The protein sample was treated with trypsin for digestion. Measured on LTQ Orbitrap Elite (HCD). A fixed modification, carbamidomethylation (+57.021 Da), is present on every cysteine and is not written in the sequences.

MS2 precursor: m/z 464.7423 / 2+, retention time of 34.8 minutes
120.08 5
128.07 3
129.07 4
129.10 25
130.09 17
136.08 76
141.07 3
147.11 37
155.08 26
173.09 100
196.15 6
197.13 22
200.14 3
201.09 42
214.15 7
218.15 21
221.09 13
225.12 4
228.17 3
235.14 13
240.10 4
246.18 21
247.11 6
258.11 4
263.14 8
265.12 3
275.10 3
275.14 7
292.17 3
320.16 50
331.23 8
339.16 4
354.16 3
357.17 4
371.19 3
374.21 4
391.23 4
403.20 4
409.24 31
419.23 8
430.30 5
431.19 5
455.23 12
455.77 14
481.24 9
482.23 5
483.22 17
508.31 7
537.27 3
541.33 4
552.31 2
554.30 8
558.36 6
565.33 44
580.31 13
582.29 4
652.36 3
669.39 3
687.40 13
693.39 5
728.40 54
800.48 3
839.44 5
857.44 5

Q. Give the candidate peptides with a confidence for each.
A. AEYGVYVK, high

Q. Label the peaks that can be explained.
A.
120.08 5 ?
128.07 3 ?
129.07 4 ?
129.10 25 y1-18
130.09 17 y1-17
136.08 76 immonium Y
141.07 3 ?
147.11 37 y1
155.08 26 ?
173.09 100 a2
196.15 6 ?
197.13 22 ?
200.14 3 ?
201.09 42 b2
214.15 7 ?
218.15 21 ?
221.09 13 int. YG
225.12 4 ?
228.17 3 y2-18
235.14 13 int. VY-28
240.10 4 ?
246.18 21 y2
247.11 6 ?
258.11 4 ?
263.14 8 int. VY
265.12 3 ?
275.10 3 ?
275.14 7 ?
292.17 3 ?
320.16 50 int. YGV
331.23 8 ?
339.16 4 ?
354.16 3 ?
357.17 4 ?
371.19 3 ?
374.21 4 ?
391.23 4 y3-18
403.20 4 ?
409.24 31 y3
419.23 8 int. GVYV
430.30 5 ?
431.19 5 ?
455.23 12 ?
455.77 14 ?
481.24 9 ?
482.23 5 ?
483.22 17 int. YGVY
508.31 7 y4
537.27 3 ?
541.33 4 ?
552.31 2 ?
554.30 8 ?
558.36 6 ?
565.33 44 y5
580.31 13 ?
582.29 4 ?
652.36 3 ?
669.39 3 ?
687.40 13 ?
693.39 5 ?
728.40 54 y6
800.48 3 ?
839.44 5 ?
857.44 5 y7

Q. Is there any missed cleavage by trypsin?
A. No missed sites.

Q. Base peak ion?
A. m/z 173.09 is labelled a2, which refers to the first 2 residues (AE), charge 1+, minus CO.

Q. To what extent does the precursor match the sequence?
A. Expected m/z 464.7424; deviation -0.1 ppm.